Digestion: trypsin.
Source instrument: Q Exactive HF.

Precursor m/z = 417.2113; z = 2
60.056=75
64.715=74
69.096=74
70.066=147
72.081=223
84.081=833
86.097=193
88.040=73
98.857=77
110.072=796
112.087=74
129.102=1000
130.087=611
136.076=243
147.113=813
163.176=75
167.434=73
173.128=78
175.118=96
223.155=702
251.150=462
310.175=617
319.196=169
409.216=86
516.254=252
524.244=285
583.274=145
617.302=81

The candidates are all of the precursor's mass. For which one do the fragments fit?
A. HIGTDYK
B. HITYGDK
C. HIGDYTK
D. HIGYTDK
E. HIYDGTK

Choice A (HIGTDYK). Totals of matched b and y ions: 6 for A, 3 for B, 3 for C, 3 for D and 3 for E.

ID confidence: 99%
Peak labels:
- y1-18, 129.102
- Imm-K-17, 84.081
- y1, 147.113
- Imm-H, 110.072
- a2, 223.155
- y2, 310.175
- y1-17, 130.087
- b2, 251.150
- b5, 524.244
- Imm-Y, 136.076
- Imm-L/I, 86.097
- y5, 583.274
- b4, 409.216
- Imm-D, 88.040